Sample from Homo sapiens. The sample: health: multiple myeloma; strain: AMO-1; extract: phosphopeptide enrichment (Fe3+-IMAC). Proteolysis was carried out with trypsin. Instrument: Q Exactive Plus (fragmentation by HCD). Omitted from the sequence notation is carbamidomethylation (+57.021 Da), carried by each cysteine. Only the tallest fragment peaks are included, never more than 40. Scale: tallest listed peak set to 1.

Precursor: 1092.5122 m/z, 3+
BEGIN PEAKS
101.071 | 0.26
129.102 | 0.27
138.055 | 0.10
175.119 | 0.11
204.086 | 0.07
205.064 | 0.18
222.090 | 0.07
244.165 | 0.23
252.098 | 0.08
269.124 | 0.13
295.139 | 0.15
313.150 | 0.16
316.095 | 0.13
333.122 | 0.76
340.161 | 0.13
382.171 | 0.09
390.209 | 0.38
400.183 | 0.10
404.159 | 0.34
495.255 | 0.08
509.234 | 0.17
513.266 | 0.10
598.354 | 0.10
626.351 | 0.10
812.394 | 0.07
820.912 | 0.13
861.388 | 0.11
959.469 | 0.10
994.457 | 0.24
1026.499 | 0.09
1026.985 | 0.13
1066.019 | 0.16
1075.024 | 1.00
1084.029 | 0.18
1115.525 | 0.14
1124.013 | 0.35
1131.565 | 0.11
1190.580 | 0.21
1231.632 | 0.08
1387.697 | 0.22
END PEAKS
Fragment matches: 175.119 [y1 +R]; 390.209 [y3 +QS]; 994.457 [y9]; 1190.580 [y11 +PV]; 1124.013 [y20^2+]; 205.064 [b2 +M[+15.9949]G]; 333.122 [b3 +Q]; 404.159 [b4 +A]; 820.912 [y15-H3PO4^2+]; 861.388 [y15-NH3^2+]; 1026.499 [y19-H3PO4^2+]; 1075.024 [y20-H3PO4^2+]; 1131.565 [y21-H3PO4^2+]; 1231.632 [y23-H3PO4^2+]; 1387.697 [y26-H3PO4^2+]; 269.124 [b3-CH4SO]; 316.095 [b3-NH3]; 340.161 [b4-CH4SO]; 295.139 [internal PSQ-H2O]; 313.150 [internal PSQ]; 400.183 [internal PSQS]; 509.234 [internal PPAQD]; 513.266 [internal PSQSL]; 626.351 [internal PSQSLL]; 101.071 [imm. Q]
Leading candidate: M[+15.9949]GQAPSQSLLPPAQDQPRS[+79.9663]PVPSAFSDQSR
P(correct): 0.90
Mods: oxidation on M1 and phosphorylation on S19; Mass error: +2.1 ppm; Share of listed intensity explained: 75%; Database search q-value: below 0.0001; From protein: Serine/arginine repetitive matrix protein 2 (SRRM2, Q9UQ35); Location: 2431-2460